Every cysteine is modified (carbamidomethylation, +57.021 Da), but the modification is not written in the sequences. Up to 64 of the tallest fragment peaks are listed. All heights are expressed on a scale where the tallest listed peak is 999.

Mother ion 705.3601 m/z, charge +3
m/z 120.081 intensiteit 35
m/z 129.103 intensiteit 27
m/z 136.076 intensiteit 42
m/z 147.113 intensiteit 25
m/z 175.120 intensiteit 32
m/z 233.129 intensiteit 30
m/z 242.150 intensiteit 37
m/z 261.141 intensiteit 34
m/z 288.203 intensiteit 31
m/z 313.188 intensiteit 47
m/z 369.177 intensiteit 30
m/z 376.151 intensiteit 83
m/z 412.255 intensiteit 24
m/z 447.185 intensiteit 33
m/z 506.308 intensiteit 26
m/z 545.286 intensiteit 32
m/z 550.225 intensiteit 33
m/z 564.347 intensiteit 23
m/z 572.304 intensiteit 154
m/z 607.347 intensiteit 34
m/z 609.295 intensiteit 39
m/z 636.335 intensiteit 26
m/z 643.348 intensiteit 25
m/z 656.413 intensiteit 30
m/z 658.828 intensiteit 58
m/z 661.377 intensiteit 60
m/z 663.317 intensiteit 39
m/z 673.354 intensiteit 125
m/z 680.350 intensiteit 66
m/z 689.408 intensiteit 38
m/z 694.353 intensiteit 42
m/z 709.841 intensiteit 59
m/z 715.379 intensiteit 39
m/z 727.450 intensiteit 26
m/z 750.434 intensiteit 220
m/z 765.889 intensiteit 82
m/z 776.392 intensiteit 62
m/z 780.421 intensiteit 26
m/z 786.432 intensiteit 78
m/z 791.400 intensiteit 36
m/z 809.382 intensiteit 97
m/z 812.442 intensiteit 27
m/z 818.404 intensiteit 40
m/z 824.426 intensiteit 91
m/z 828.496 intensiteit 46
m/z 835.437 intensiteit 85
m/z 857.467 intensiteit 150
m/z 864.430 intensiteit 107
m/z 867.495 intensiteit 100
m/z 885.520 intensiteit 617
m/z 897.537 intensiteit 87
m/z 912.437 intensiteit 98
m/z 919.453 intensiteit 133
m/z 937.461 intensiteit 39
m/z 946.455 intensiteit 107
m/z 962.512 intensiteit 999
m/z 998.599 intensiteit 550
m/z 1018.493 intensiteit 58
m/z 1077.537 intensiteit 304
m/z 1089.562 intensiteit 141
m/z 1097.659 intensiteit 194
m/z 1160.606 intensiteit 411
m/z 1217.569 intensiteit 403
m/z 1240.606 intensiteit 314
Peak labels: {"y1 +K": 147.113, "y6": 680.350, "y8 +HE": 946.455, "y11 +GDV": 1217.569, "y11++": 609.295, "y12++ +V": 658.828, "y14++ +LT": 765.889, "y1-H2O": 129.103, "y6-NH3": 663.317, "b8-H2O": 780.421}
Best candidate: VAQEGVLTVGDVHEAMSMLK (prob. 0.90)
PTMs: none; Chemical formula: C90H152N24O30S2; Calculated mass: 2113.0548 Da; Cleavages seen: 6 of 19; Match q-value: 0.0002; Measured neutral mass: 2113.058 Da; Stretches of unproven order: V1-V6, L7-T8, G10-V12, H13-E14, A15-L19
Probable second peptide in the scan: GALAVLGTASLLAPR, 2+, precursor 705.43. Ions: y1 175.120, b3 242.150, b4 313.188, b5 412.255, y6 656.413, y7 727.450, y8 828.496, y9 885.520, y10 998.599

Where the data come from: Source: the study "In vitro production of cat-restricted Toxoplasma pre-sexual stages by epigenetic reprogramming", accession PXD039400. Species in the dataset: Homo sapiens and Toxoplasma gondii RH. Sample details: strain: RH AP2XII-1 mAID / AP2XI-2 mAID; material: infected human foreskin fibroblast cells; genotype: AP2XII-1 and AP2XI-2 conditional double knockdown (auxin-inducible degron); treatment: indole-3-acetic acid (AP2 depletion); time: 48 h; medium: DMEM with 10% fetal bovine serum. Digest: trypsin. The instrument in this experiment was Q Exactive HF.